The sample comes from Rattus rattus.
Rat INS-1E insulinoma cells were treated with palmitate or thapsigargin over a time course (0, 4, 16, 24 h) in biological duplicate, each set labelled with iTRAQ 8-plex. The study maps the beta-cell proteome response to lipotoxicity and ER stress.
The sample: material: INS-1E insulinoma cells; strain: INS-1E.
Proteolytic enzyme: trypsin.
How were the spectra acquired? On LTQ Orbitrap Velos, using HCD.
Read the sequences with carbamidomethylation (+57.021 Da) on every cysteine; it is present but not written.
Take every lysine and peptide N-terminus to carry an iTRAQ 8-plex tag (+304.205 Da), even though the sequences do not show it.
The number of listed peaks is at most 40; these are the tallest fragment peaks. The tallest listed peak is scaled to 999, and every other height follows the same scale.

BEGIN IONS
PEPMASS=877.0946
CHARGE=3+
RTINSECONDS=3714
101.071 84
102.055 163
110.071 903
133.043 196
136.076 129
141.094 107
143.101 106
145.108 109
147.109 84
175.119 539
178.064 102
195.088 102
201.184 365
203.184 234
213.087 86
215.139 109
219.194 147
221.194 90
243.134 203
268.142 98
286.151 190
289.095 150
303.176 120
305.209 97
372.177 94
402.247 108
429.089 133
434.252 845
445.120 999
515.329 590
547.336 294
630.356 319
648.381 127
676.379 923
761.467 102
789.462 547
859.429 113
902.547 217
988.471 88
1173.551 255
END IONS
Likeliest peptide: EIELLCQEHGQENDDLVQR
Est. probability: 0.99
PTMs: only the fixed ones; Formula: C102[13C]7H177N32[15N]O40S; Theoretical neutral mass: 2628.2756 Da; Error: -5.2 ppm; Intensity explained: 72%; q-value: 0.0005; Measured neutral mass: 2628.262 Da
Fragment matches: b3 at 676.38 | immonium H at 110.07 | b1 at 434.25 | y4 at 515.33 | b4 at 789.46 | y1 at 175.12 | y5 at 630.36 | b2 at 547.34 | y10 at 1173.55 | b5 at 902.55 | internal IE at 243.13 | immonium C(cam) at 133.04 | y2-NH3 at 286.15 | immonium E at 102.06 | internal CQ at 289.10 | a3 at 648.38 | y2 at 303.18 | y7 at 859.43 | internal IE-CO at 215.14 | y3 at 402.25 | a4 at 761.47 | internal HG at 195.09 | whole tag at 305.21 | y8 at 988.47 | immonium Q at 101.07